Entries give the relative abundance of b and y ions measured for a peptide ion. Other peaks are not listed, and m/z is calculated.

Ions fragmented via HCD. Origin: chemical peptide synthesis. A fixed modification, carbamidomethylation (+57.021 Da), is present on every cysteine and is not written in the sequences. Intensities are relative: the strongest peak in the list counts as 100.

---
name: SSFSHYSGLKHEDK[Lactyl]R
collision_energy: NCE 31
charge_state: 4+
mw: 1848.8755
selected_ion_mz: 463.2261
mz_values: [175.071, 175.119, 273.619, 322.140, 352.193, 375.235, 378.685, 411.200, 442.733, 481.244, 483.719, 490.262, 510.255, 527.786, 559.278, 571.302, 588.288, 616.296, 619.305, 652.833, 709.294, 721.363, 756.363, 764.879, 884.458, 1054.564, 1141.596, 1304.659]
intensity_values: [42, 17, 2, 4, 1, 52, 58, 2, 12, 70, 3, 14, 100, 12, 61, 39, 36, 4, 26, 49, 4, 18, 33, 19, 3, 1, 3, 1]
assignment: ["b2+", "y1+", "b5++", "b3+", "y8+++", "y2+", "y5++", "b11+++", "y6++", "y11+++", "b9++", "y3+", "y12+++", "y8++", "y13+++", "y9++", "y14+++", "b11++", "y4+", "y10++", "b6+", "y11++", "y5+", "y12++", "y6+", "y8+", "y9+", "y10+"]

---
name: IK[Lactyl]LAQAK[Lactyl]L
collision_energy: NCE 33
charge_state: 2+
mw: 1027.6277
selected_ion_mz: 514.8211
mz_values: [132.102, 314.207, 332.218, 427.292, 498.329, 626.387, 697.424, 897.540]
intensity_values: [25, 100, 42, 64, 53, 37, 73, 3]
assignment: ["y1+", "b2+", "y2+", "b3+", "b4+", "b5+", "b6+", "b7+"]

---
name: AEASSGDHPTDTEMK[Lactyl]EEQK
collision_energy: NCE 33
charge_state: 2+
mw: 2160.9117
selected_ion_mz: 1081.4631
mz_values: [147.113, 201.087, 272.124, 275.171, 404.214, 533.257, 618.237, 733.373, 755.295, 864.413, 981.423, 1068.423, 1094.503, 1298.513, 1310.578, 1407.631, 1429.554, 1629.670]
intensity_values: [43, 44, 14, 35, 28, 36, 18, 27, 100, 19, 13, 16, 18, 33, 19, 79, 27, 18]
assignment: ["y1+", "b2+", "b3+", "y2+", "y3+", "y4+", "b7+", "y5+", "b8+", "y6+", "y17++", "b11+", "y8+", "b13+", "y10+", "y11+", "b14+", "b15+"]

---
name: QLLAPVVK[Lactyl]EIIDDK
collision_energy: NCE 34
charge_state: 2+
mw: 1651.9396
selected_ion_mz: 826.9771
mz_values: [147.113, 242.150, 262.140, 355.234, 377.167, 426.271, 490.251, 603.335, 614.345, 732.377, 932.494, 1031.562, 1130.630, 1227.683, 1298.720, 1411.804]
intensity_values: [15, 47, 21, 50, 11, 10, 14, 13, 16, 12, 25, 28, 8, 100, 32, 24]
assignment: ["y1+", "b2+", "y2+", "b3+", "y3+", "b4+", "y4+", "y5+", "y10++", "y6+", "y7+", "y8+", "y9+", "y10+", "y11+", "y12+"]

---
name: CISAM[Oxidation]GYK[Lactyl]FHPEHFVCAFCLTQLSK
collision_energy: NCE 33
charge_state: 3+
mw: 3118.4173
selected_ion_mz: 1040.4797
mz_values: [147.113, 234.145, 347.229, 475.287, 576.335]
intensity_values: [49, 81, 100, 55, 94]
assignment: ["y1+", "y2+", "y3+", "y4+", "y5+"]

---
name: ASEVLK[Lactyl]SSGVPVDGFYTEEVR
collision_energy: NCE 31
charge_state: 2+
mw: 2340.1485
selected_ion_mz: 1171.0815
mz_values: [159.076, 175.119, 274.187, 288.119, 387.187, 403.230, 500.271, 532.273, 564.301, 633.320, 700.388, 787.420, 796.384, 821.391, 874.452, 905.449, 931.473, 943.452, 1000.473, 1030.542, 1115.500, 1214.569, 1311.622, 1410.690, 1467.711, 1554.743, 1641.776, 1841.892]
intensity_values: [3, 34, 10, 16, 27, 6, 13, 8, 1, 8, 23, 9, 7, 6, 1, 1, 8, 4, 18, 11, 8, 2, 100, 4, 9, 8, 14, 1]
assignment: ["b2+", "y1+", "y2+", "b3+", "b4+", "y3+", "b5+", "y4+", "b11++", "y5+", "b6+", "b7+", "y6+", "y15++", "b8+", "b17++", "b9+", "y7+", "y8+", "b10+", "y9+", "y10+", "y11+", "y12+", "y13+", "y14+", "y15+", "y16+"]

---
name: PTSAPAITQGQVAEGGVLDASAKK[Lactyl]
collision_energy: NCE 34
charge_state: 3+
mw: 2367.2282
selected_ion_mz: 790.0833
mz_values: [110.071, 199.108, 219.134, 286.140, 347.229, 357.177, 418.266, 454.230, 505.298, 525.267, 576.335, 638.351, 691.362, 739.398, 804.446, 867.457, 903.515, 924.479, 960.536, 1017.557, 1052.537, 1146.600, 1217.637, 1316.706, 1501.786]
intensity_values: [18, 22, 31, 20, 58, 64, 31, 7, 49, 75, 55, 98, 83, 27, 97, 19, 22, 18, 28, 100, 39, 59, 81, 25, 8]
assignment: ["y1++", "b2+", "y1+", "b3+", "y2+", "b4+", "y3+", "b5+", "y4+", "b6+", "y5+", "b7+", "y6+", "b8+", "y7+", "b9+", "y8+", "b10+", "y9+", "y10+", "b11+", "y11+", "y12+", "y13+", "y15+"]

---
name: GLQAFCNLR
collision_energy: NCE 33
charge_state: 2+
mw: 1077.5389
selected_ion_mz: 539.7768
mz_values: [171.113, 175.119, 281.642, 288.203, 299.171, 355.176, 370.208, 402.246, 562.277, 709.345, 780.382, 908.441]
intensity_values: [26, 24, 1, 6, 22, 7, 6, 15, 44, 70, 100, 42]
assignment: ["b2+", "y1+", "y4++", "y2+", "b3+", "y5++", "b4+", "y3+", "y4+", "y5+", "y6+", "y7+"]

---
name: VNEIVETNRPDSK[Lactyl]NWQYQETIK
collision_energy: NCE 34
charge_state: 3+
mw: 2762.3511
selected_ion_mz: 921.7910
mz_values: [147.113, 214.119, 260.197, 343.161, 361.245, 456.245, 490.287, 555.314, 618.346, 781.409, 909.468, 927.953, 932.963, 989.984, 1040.508, 1055.548, 1095.547, 1105.030, 1137.543, 1154.564, 1209.590, 1211.106, 1267.628, 1275.627, 1332.649, 1354.660, 1409.706, 1496.738, 1708.818]
intensity_values: [17, 68, 9, 100, 19, 18, 12, 2, 13, 22, 13, 3, 3, 11, 21, 4, 10, 39, 6, 76, 9, 21, 8, 15, 6, 2, 2, 10, 7]
assignment: ["y1+", "b2+", "y2+", "b3+", "y3+", "b4+", "y4+", "b5+", "y5+", "y6+", "y7+", "b15++", "y14++", "y15++", "y16++", "b9+", "y8+", "y17++", "b18++", "y18++", "y9+", "y19++", "b11+", "y20++", "y21++", "b12+", "y10+", "y11+", "y13+"]